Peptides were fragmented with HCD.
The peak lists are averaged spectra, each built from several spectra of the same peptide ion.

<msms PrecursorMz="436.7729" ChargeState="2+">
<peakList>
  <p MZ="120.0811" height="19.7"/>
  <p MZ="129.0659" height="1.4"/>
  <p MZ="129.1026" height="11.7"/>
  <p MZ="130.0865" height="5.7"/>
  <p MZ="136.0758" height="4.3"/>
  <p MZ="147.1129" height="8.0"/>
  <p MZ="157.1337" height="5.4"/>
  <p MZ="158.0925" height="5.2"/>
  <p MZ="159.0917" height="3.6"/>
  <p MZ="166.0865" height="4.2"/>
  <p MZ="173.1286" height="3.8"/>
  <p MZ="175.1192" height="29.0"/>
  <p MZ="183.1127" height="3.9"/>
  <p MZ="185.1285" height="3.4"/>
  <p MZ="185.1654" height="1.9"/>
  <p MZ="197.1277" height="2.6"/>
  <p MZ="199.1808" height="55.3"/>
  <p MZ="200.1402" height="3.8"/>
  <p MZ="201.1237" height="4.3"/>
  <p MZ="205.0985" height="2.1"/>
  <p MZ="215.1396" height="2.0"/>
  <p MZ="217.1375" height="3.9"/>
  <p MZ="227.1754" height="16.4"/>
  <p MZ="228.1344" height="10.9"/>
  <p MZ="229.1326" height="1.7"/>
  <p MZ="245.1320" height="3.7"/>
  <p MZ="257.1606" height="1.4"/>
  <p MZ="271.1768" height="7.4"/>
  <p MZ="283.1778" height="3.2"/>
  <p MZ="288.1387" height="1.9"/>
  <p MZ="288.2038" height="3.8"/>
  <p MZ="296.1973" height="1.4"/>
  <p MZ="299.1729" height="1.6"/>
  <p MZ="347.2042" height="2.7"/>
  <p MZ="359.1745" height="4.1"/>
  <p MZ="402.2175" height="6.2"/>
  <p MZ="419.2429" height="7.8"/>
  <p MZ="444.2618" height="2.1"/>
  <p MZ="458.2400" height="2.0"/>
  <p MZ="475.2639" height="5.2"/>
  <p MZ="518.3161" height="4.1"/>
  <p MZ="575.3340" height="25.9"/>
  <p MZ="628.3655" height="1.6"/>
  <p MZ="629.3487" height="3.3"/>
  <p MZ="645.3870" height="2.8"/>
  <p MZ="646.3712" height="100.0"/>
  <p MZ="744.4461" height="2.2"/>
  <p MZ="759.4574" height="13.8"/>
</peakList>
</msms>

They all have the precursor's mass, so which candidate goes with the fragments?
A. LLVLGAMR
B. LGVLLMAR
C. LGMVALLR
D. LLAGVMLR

It is D, LLAGVMLR.

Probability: 0.99
Ion assignments: int(AG) at 129.0659, int(LA-CO) at 157.1337, y1-NH3 at 158.0925, y1 at 175.1192, int(LA) at 185.1285, a2 at 199.1808, int(ML-CO) at 217.1375, b2 at 227.1754, int(AGV) at 228.1344, int(ML) at 245.1320, y2-NH3 at 271.1768, int(GVM) at 288.1387, y2 at 288.2038, int(AGVM) at 359.1745, y3-NH3 at 402.2175, y3 at 419.2429, y4 at 518.3161, y5 at 575.3340, y6-NH3 at 629.3487, y6 at 646.3712, y7 at 759.4574